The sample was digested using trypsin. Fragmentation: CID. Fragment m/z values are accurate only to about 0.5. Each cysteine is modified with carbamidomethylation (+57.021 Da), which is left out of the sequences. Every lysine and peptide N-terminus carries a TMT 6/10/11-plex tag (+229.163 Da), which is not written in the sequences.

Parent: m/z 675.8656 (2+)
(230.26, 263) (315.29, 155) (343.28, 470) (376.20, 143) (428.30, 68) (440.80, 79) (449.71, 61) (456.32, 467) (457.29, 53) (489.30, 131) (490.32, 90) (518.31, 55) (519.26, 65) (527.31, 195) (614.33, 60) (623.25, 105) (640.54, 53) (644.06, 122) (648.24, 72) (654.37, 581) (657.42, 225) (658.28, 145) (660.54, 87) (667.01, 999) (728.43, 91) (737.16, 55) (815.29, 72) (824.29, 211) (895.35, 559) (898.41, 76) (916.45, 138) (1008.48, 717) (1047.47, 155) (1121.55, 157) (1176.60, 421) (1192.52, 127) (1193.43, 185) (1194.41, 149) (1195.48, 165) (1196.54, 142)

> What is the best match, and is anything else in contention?
LIASNSTMER
Est. probability: 99%

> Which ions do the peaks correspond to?
precursor-H2O(2+) = 667.01 | y9 = 1008.48 | y8 = 895.35 | b1 = 343.28 | b2 = 456.32 | b9 = 1176.60 | y7 = 824.29 | b3 = 527.31 | b8 = 1047.47 | a1 = 315.29 | b7 = 916.45 | y5 = 623.25 | b5 = 728.43 | b7-H2O = 898.41 | a2 = 428.30 | y4-NH3 = 519.26 | b4 = 614.33 | y6 = 737.16 | y4-H2O = 518.31 | b2+i = 457.29

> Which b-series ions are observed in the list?
b1, b2, b3, b4, b5, b7, b8 and b9.

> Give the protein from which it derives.
Actin-like protein 6B (Actl6b, Q99MR0), residues 377 to 386.

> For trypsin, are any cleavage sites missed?
Count: 0.